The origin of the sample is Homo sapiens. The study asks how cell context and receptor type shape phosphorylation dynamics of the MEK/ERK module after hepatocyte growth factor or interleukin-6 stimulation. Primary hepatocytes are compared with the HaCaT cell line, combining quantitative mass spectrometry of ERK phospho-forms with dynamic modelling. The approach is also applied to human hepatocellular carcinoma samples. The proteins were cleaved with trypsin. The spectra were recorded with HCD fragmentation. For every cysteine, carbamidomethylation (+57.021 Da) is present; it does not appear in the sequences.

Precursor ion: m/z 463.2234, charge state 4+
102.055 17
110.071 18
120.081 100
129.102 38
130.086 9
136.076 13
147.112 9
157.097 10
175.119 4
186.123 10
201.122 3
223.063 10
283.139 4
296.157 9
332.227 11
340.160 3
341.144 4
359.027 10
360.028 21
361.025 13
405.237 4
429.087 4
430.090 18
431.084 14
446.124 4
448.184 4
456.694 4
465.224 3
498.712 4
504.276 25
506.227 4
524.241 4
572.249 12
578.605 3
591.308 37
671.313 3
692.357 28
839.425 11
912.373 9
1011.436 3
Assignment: VGTEHFPNEFTSGDGKK
Reliability: high
Modifications: none | Chemical formula: C81H120N22O28 | Calculated mass: 1848.8642 Da | Mass error: +0.1 ppm | Intensity explained: 68% | Backbone bonds with an ion: 9 of 16 | Organism: Homo sapiens | Measured neutral mass: 1848.864 Da
Assignments: y1 = 147.112, y3 = 332.227, y5 = 504.276, y6 = 591.308, y6^2 = 296.157, y7 = 692.357, y8 = 839.425, b2 = 157.097, b5 = 524.241, b6 = 671.313, b9 = 1011.436, b9^2 = 506.227, y1-17 = 130.086, a2 = 129.102, internal GK = 186.123, internal PNE = 341.144, immonium E = 102.055, immonium H = 110.071, immonium F = 120.081